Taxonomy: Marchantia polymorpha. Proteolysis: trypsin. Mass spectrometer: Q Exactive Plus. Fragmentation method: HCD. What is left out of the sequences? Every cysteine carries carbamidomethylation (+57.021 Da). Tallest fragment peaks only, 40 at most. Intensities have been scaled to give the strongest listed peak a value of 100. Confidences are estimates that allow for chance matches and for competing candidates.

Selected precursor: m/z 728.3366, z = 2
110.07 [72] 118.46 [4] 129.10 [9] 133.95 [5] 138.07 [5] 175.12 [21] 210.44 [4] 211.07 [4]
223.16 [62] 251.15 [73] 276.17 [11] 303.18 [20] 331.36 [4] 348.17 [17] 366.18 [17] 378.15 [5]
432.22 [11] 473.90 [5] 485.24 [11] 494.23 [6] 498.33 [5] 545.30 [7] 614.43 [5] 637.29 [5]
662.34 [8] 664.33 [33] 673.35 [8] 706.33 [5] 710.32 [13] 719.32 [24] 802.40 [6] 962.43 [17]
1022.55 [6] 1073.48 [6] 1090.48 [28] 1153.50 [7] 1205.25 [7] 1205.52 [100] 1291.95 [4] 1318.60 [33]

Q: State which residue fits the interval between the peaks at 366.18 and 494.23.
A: Between the peaks lies a gap of 128.05, matching glutamine (Q), for which the residue mass is 128.06.

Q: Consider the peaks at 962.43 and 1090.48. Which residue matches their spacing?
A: A gap of 128.05 fits glutamine (Q), residue mass 128.06.

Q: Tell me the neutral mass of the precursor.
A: From (m/z − 1.00728) × 2 we get 1454.659 Da.

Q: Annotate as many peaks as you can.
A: 175.12: y1; 303.18: y2; 432.22: y3; 545.30: y4; 673.35: y5; 802.40: y6; 962.43: y7; 1090.48: y8; 1205.52: y9; 1318.60: y10; 251.15: b2; 366.18: b3; 494.23: b4; 1153.50: b9; 1073.48: y8-NH3; 348.17: b3-H2O; 223.16: a2; 719.32: prec-H2O(2+); 110.07: H immonium

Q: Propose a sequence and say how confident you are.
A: HLDQCEQLEQR 0.99